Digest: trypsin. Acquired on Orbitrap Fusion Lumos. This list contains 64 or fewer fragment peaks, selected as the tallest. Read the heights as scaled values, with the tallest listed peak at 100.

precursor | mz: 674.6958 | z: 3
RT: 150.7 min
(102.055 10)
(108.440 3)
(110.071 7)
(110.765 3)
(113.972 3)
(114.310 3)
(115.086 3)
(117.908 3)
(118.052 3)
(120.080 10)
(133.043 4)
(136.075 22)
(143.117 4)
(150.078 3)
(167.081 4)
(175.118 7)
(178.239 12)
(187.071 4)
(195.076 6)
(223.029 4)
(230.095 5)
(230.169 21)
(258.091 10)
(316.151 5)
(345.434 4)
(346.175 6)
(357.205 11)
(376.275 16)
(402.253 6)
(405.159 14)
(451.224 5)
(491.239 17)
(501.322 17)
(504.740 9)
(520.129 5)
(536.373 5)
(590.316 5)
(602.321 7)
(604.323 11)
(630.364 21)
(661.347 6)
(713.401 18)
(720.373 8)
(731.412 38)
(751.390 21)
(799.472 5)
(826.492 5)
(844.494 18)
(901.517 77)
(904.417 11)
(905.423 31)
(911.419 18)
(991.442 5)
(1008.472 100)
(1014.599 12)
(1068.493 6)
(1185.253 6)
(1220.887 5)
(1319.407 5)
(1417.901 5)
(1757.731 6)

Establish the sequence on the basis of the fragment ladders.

Precursor (3+) at m/z 674.6958: neutral mass 2021.066 Da.

y ladder as read from the C-terminus, with water plus a proton (19.018) as the base:
y1 175.118: +156.100 = R
y? 491.239: +316.121 = a gap that may be C(+57.02) + R (this step gives no order)
y? 604.323: +113.084 = L/I
y? 751.390: +147.067 = F
y? 911.419: +160.029 = C(+57.02)
y? 1008.472: +97.053 = P
Remaining mass between the last y ion and MH+: 1013.60 = a gap, left open

In the b series, reading runs from the N-terminus and begins at a proton (1.007):
b2 402.253: +401.246 = a gap that may be A + T, after taking off the terminal +229.16 (this step gives no order)
b3 501.322: +99.069 = V
b4 630.364: +129.042 = E
b5 731.412: +101.048 = T
b6 844.494: +113.082 = L/I
b7 901.517: +57.023 = G
b8 1014.599: +113.082 = L/I

Result: <gap 401.246>VETLGLPC(cam)FL<gap 316.121>R, incomplete where a mass is shown. Any L could be I.

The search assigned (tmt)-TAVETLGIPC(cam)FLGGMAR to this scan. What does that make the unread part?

(tmt)-TA accounts for the 401.246 gap (calc. 401.248).
GGMA accounts for the 316.121 gap (calc. 316.121).
Whole peptide: calculated 2021.064 Da, measured 2021.066.

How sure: very high
Peak identities:
m/z 102.055: imm(E)
m/z 120.080: imm(F)
m/z 133.043: imm(C(cam))
m/z 175.118: y1
m/z 230.095: int. PC(cam)-CO
m/z 230.169: intact tag
m/z 258.091: int. PC(cam)
m/z 402.253: b2
m/z 405.159: int. PC(cam)F
m/z 491.239: y5
m/z 501.322: b3
m/z 504.740: y9^2
m/z 604.323: y6
m/z 630.364: b4
m/z 713.401: b5-H2O
m/z 731.412: b5
m/z 751.390: y7
m/z 826.492: b6-H2O
m/z 844.494: b6
m/z 901.517: b7
m/z 911.419: y8
m/z 991.442: y9-NH3
m/z 1008.472: y9
m/z 1014.599: b8